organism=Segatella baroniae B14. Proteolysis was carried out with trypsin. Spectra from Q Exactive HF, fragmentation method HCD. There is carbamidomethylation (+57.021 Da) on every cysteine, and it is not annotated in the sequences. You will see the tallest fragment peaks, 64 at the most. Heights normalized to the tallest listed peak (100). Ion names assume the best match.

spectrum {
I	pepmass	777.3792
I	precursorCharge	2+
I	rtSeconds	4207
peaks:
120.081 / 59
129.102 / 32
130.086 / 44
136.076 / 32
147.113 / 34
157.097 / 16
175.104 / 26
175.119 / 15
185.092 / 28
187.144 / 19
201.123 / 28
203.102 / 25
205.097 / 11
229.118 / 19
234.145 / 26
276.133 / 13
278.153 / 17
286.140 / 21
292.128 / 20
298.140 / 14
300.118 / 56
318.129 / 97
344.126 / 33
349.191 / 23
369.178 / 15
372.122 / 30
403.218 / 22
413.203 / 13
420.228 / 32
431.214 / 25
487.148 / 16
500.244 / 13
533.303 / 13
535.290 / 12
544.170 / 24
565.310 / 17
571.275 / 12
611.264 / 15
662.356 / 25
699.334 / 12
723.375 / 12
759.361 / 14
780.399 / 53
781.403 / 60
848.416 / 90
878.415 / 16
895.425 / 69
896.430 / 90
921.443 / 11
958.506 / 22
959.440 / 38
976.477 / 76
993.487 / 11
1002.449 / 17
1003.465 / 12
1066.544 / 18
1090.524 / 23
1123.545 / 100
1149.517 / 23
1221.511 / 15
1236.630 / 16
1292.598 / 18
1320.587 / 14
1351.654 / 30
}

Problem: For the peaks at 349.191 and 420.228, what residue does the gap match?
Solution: With a residue mass of 71.037, alanine (A) matches the gap of 71.037.

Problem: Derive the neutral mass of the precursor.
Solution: The m/z less the proton mass (1.00728), all multiplied by 2, is 1552.744 Da.

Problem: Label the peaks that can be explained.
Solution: {"120.081": "imm(F)", "129.102": "y1-H2O", "130.086": "y1-NH3", "147.113": "y1", "185.092": "b2-H2O", "201.123": "DL-CO internal", "203.102": "b2", "229.118": "DL internal", "276.133": "FQ internal", "278.153": "y2", "300.118": "b3-H2O", "318.129": "b3", "349.191": "y3", "403.218": "a4", "413.203": "b4-H2O", "420.228": "y4", "431.214": "b4", "662.356": "y6", "759.361": "b7-H2O", "848.416": "y8", "976.477": "y9", "1123.545": "y10", "1236.630": "y11", "1351.654": "y12"}

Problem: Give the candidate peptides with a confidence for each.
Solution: TTDLFQADELAAMK 99%

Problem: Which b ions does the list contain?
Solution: b2, b3 and b4.

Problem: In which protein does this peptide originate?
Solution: TonB-dependent receptor, plug (PBR_1734, D8DW13), residues 210 to 223.

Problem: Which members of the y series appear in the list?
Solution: y1, y2, y3, y4, y6, y8, y9, y10, y11 and y12.

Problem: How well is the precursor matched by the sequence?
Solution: Calculated m/z 777.3794 implies an error of -0.3 ppm.